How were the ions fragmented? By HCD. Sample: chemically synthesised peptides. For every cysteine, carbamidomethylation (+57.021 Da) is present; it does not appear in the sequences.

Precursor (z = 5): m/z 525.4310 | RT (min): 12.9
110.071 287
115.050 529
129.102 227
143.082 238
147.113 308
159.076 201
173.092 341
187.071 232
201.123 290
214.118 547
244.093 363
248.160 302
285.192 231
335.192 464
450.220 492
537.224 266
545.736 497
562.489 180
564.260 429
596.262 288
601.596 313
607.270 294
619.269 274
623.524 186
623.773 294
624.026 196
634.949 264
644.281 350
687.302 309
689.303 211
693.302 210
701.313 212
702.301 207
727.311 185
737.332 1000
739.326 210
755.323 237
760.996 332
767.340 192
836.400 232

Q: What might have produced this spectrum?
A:
#1 GGEVTDHSVRDQDHPDGQENDSTK [0.99]

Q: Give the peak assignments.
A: b2 (115.050), y10^2 (545.736), y4 (450.220), y3 (335.192), y5 (564.260), b3 (244.093), b18^3 (644.281), y20^3 (760.996), b17^3 (601.596), b19^3 (687.302), y1 (147.113), y2 (248.160), VT internal (201.123), imm. H (110.071), y10-17^2 (537.224), GE internal (187.071), y1-18 (129.102), y6 (693.302), GE-28 internal (159.076), b14^2 (767.340), y19^3 (727.311)

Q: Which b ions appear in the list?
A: b2, b3, b14, b17, b18 and b19.

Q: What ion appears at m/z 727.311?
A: m/z 727.311 is assigned as y19^3, that is, the last 19 residues (DHSVRDQDHPDGQENDSTK), charge 3+.

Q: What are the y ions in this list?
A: y1, y2, y3, y4, y5, y6, y10, y19 and y20.